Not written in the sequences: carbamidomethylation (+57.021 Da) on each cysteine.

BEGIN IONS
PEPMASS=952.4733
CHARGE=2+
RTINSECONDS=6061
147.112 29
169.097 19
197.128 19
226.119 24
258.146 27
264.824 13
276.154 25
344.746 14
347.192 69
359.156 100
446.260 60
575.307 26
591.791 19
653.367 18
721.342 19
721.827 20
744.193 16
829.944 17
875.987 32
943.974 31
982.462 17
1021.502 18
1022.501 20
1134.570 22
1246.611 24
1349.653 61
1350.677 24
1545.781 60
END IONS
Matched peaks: y1 147.112; y2 276.154; y3 347.192; y4 446.260; y5 575.307; y9 1021.502; y10 1134.570; y12 1349.653; y14 1545.781; b3 359.156; b11++ 591.791; y2-H2O 258.146; b2-H2O 226.119; b13-NH3++ 721.342; parent-NH3++ 943.974; internal PV 197.128; y9 M+1 1022.501
Proposed sequence: KDDPVTNLNNAFEVAEK
Confidence in the match: very high, 99%
Modifications: none | Theoretical neutral mass: 1902.9323 Da | Intensity explained: 75% | Cleavages seen: 10 of 16 | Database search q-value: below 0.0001 | Protein match: Alpha-actinin-4 (Actn4, P57780) | Protein positions: 218-234

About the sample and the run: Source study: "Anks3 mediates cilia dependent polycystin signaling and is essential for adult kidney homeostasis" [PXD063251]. The sample under study is from Mus musculus. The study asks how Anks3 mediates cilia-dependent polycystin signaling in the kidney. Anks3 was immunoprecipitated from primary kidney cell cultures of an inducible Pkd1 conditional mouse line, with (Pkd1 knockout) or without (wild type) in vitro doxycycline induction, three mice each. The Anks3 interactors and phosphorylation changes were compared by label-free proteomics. Conditions of this sample: strain: Pkd1 flox/flox; Pax8rtTA; TetOCre; material: primary kidney cell culture; extract: anti-Anks3 immunoprecipitate, 75 kDa gel band. The proteins had been digested by trypsin. Recorded on Q Exactive Plus.